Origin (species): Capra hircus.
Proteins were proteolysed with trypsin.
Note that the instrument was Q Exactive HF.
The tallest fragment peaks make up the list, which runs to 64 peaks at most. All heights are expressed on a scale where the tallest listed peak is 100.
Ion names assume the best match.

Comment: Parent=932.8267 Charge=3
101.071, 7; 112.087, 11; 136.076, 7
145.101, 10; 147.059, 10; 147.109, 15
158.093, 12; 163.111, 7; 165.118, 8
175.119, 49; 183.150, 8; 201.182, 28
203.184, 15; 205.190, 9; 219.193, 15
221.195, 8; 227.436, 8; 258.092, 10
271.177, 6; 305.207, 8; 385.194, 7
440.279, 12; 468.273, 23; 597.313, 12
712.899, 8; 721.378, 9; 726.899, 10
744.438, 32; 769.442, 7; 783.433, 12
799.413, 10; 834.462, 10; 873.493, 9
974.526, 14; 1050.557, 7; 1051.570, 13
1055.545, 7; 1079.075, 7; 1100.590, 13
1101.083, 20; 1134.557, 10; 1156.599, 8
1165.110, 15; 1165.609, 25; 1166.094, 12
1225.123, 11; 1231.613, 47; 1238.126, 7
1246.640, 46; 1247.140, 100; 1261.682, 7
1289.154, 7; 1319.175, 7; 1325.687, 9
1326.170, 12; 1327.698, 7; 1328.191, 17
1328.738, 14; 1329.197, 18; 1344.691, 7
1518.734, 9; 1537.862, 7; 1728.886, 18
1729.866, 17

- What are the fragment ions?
  175.119 y1, 744.438 y7, 873.493 y8, 974.526 y9, 1134.557 y10, 1231.613 y11, 1344.691 y12, 1518.734 y13, 1728.886 y15, 1100.590 y19++, 1165.110 y20++, 468.273 b1, 597.313 b2, 799.413 b4, 726.899 b9++, 783.433 b10++, 1055.545 b15++, 158.093 y1-NH3, 271.177 y2-NH3, 1156.599 y20-NH3++, 1051.570 b6-NH3, 1246.640 b19-NH3++, 440.279 a1, 258.092 internal-PC[Carbamidomethyl], 385.194 internal-PIC[Propionamide], 101.071 imm(Q), 112.087 imm(R-NH3), 136.076 imm(Y), 1101.083 y19++ iso1, 1165.609 y20++ iso1, 1247.140 b19-NH3++ iso1

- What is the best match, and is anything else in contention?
  [iTRAQ8plex]-YETTIRPIC[Propionamide]LPC[Carbamidomethyl]TEGSIQALR
How sure: probable

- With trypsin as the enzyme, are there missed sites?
  It has none.

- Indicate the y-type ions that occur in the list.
  y1, y7, y8, y9, y10, y11, y12, y13, y15, y19 and y20.

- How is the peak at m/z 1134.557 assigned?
  It is y10 at m/z 1134.557: the last 10 residues (CTEGSIQALR), charge 1+.

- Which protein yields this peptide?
  Complement factor B (A0A8C2S4V6), residues 616 to 636 (not unique: other genes encoding it, 2).